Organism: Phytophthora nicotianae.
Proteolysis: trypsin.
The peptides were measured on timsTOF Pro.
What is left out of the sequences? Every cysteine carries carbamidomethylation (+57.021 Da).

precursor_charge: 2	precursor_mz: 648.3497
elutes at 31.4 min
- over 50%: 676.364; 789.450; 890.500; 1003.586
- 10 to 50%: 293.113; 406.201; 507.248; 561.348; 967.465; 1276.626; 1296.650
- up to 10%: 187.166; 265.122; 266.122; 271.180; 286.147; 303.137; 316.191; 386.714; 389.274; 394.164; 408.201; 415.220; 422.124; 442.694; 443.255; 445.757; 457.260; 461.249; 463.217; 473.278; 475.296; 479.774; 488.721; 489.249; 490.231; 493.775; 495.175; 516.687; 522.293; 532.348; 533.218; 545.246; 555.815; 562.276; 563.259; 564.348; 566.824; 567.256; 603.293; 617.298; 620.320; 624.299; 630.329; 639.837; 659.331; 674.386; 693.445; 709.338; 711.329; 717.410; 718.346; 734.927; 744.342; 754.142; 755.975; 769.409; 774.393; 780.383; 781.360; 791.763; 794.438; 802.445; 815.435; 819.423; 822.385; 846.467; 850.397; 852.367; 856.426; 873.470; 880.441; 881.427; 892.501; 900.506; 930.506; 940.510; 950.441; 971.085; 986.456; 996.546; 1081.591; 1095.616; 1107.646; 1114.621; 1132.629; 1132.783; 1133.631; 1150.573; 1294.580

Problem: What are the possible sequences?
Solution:
  YELTLDSSVLR [0.99]

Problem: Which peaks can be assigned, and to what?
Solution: 265.12: a2, 271.18: y2-NH3, 293.11: b2, 386.71: y7-NH3(2+), 406.20: b3, 443.26: internal-LTLD, 445.76: y8(2+), 493.78: y9-NH3(2+), 507.25: b4, 561.35: y5, 566.82: y10(2+), 620.32: b5, 639.84: precursor-NH3(2+), 659.33: y6-NH3, 676.36: y6, 789.45: y7, 822.39: b7, 873.47: y8-NH3, 890.50: y8, 1003.59: y9, 1114.62: y10-H2O, 1132.63: y10